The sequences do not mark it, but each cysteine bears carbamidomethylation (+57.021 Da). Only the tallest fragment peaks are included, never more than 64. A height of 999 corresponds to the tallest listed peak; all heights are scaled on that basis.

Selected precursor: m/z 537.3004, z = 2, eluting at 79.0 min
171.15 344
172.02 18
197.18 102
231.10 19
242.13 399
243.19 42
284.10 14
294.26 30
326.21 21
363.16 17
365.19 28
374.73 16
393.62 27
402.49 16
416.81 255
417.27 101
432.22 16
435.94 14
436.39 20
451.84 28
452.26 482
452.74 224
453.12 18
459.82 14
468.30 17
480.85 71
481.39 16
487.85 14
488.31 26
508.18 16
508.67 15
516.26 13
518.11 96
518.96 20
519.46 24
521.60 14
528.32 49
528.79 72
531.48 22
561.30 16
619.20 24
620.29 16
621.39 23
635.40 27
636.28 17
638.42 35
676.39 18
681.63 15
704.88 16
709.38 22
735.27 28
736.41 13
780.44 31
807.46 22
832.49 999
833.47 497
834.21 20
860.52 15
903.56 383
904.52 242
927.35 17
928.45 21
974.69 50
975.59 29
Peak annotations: 294.26 = y2, 365.19 = y3, 832.49 = y8, 416.81 = y8++, 903.56 = y9, 452.26 = y9++, 974.69 = y10, 171.15 = b2, 242.13 = b3, 638.42 = b7, 709.38 = b8, 780.44 = b9, 621.39 = b7-NH3, 528.32 = prec-H2O++, 833.47 = y8 isotope, 904.52 = y9 isotope, 975.59 = y10 isotope
Proposed peptide: VAAPDALAAFK 99%
Mods: none
Formula: C50H80N12O14
Monoisotopic mass: 1072.5917 Da
Precursor error: -5.1 ppm
Explained intensity: 73%
Backbone bonds with an ion: 6 of 10
Protein match: Phospholipase A-2-activating protein (AB1Y20_008053, A0AB34IVK0)
Location: 298-308
Organism: Prymnesium parvum

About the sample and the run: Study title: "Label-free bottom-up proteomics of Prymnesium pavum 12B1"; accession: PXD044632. Derived from Prymnesium parvum. The protease used was trypsin. Data were collected with CID fragmentation on Orbitrap Fusion. Fragment tolerance: 0.5 m/z.